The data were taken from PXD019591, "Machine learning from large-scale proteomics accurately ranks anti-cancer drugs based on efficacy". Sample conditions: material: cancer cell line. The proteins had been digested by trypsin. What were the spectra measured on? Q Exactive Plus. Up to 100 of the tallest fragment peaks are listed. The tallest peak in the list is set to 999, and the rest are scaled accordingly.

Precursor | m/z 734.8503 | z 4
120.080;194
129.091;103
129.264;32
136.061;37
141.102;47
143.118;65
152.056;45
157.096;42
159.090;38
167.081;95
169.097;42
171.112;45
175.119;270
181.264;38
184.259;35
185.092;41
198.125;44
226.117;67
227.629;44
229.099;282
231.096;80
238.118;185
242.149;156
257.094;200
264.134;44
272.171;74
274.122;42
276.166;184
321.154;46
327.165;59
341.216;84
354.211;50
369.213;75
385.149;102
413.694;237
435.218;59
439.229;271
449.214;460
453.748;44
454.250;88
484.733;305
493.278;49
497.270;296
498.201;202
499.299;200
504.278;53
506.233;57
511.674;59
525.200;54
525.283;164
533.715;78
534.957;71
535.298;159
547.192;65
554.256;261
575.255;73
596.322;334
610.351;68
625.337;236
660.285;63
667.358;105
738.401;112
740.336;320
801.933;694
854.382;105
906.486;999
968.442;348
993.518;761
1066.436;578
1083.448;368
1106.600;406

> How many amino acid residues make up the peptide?
The peptide has 32 residues.

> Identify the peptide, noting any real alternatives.
S[Phospho]PPGAGGS[Phospho]PPGAAVAPSALQLSPAAAAAAAHR 0.99

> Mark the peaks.
175.119 y1 +R; 454.250 y4 +AAH; 227.629 y4^2; 525.283 y5 +A; 596.322 y6 +A; 667.358 y7 +A; 738.401 y8 +A; 906.486 y10 +PA; 453.748 y10^2; 993.518 y11 +S; 497.270 y11^2; 1106.600 y12 +L; 801.933 y17^2; 534.957 y17^3; 547.192 b6; 167.081 b2-H3PO4; 264.134 b3-H3PO4; 321.154 b4-H3PO4; 449.214 b6-H3PO4; 506.233 b7-H3PO4; 1066.436 b13-H3PO4; 141.102 AP-CO internal; 143.118 AV-CO internal; 157.096 PS-CO internal; 169.097 AP internal; 171.112 AV internal; 185.092 PS internal; 226.117 PGA internal; 242.149 LQ internal; 327.165 APSA internal; 369.213 PSAL internal; 493.278 PPGAAV internal; 610.351 PSALQL internal

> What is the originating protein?
Iroquois-class homeodomain protein IRX-3 (IRX3, P78415), residues 365 to 396.